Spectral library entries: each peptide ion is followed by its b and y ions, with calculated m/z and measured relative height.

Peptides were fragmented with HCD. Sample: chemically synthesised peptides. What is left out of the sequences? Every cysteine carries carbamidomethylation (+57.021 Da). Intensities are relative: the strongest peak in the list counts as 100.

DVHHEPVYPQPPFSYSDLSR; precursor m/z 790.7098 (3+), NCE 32
175.119 : 4 (y1), 352.162 : 10 (b3),
358.162 : 7 (b6++), 375.235 : 11 (y3),
407.696 : 7 (b7++), 489.220 : 20 (b4),
536.259 : 15 (y9++), 537.754 : 5 (b9++),
577.294 : 4 (y5), 584.785 : 100 (y10++),
601.783 : 2 (b10++), 618.263 : 52 (b5),
715.316 : 4 (b6), 740.357 : 7 (y6),
814.384 : 20 (b7), 827.389 : 16 (y7),
828.407 : 5 (y14++), 974.458 : 10 (y8),
977.448 : 30 (b8), 1071.510 : 27 (y9),
1168.563 : 47 (y10), 1202.559 : 12 (b10),
1296.622 : 2 (y11), 1393.675 : 4 (y12)

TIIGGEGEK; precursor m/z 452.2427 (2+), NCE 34
147.113 : 8 (y1), 215.139 : 31 (b2),
276.155 : 4 (y2), 333.177 : 22 (y3),
345.177 : 1 (y7++), 462.219 : 5 (y4),
519.241 : 13 (y5), 576.262 : 57 (y6),
689.346 : 100 (y7), 802.430 : 1 (y8)

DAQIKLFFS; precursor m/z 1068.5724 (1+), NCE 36
187.071 : 38 (b2), 253.118 : 2 (y2),
315.130 : 100 (b3), 428.214 : 15 (b4),
556.309 : 2 (b5), 641.366 : 4 (y5),
669.393 : 21 (b6), 816.461 : 3 (b7)